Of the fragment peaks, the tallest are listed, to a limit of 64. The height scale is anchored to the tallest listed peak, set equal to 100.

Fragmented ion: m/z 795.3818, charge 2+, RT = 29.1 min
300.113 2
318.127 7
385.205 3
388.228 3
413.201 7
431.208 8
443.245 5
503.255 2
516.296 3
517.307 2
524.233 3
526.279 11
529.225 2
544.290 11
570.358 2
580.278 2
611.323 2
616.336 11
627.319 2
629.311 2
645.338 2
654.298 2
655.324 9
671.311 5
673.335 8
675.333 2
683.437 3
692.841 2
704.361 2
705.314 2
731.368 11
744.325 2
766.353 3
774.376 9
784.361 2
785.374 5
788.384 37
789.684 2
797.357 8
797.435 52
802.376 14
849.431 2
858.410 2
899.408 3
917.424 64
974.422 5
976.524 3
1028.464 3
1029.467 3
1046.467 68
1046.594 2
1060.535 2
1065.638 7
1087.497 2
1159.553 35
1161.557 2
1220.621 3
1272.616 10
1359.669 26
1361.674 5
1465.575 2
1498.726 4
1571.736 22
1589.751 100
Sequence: TESLLEEGDLDAAAR, probability 99%
Mods: none
Molecular formula: C65H108N18O28
Monoisotopic mass: 1588.7580 Da
Precursor error: -5.7 ppm
Share of listed intensity explained: 72%
Bond coverage: 10 of 14
From protein: MICOS complex subunit MIC60 (PDIGIT_LOCUS9221, A0A9W4UI49)
Ions assigned:
300.113 2 b3-H2O
318.127 7 b3
385.205 3 ?
388.228 3 y4
413.201 7 b4-H2O
431.208 8 b4
443.245 5 internal ESLL
503.255 2 y5
516.296 3 a5
517.307 2 ?
524.233 3 ?
526.279 11 b5-H2O
529.225 2 ?
544.290 11 b5
570.358 2 ?
580.278 2 y11++
611.323 2 ?
616.336 11 y6
627.319 2 ?
629.311 2 ?
645.338 2 a6
654.298 2 ?
655.324 9 b6-H2O
671.311 5 ?
673.335 8 b6
675.333 2 ?
683.437 3 ?
692.841 2 ?
704.361 2 ?
705.314 2 ?
731.368 11 y7
744.325 2 ?
766.353 3 ?
774.376 9 ?
784.361 2 b7-H2O
785.374 5 ?
788.384 37 y8
789.684 2 ?
797.357 8 ?
797.435 52 ?
802.376 14 b7
849.431 2 ?
858.410 2 ?
899.408 3 y9-H2O
917.424 64 y9
974.422 5 b9
976.524 3 ?
1028.464 3 y10-H2O
1029.467 3 y10-H2O 13C
1046.467 68 y10
1046.594 2 ?
1060.535 2 ?
1065.638 7 ?
1087.497 2 b10
1159.553 35 y11
1161.557 2 ?
1220.621 3 ?
1272.616 10 ?
1359.669 26 y13
1361.674 5 ?
1465.575 2 ?
1498.726 4 ?
1571.736 22 ?
1589.751 100 precursor

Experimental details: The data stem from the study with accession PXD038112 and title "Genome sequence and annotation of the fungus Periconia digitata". The sample analysed here came from Periconia digitata. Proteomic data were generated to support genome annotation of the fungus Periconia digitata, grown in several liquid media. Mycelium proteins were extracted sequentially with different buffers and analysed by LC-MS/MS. Sample details: strain: Y3 (CNCM I-4278); material: mycelium. The proteins underwent trypsin digestion. These spectra were measured on timsTOF Pro.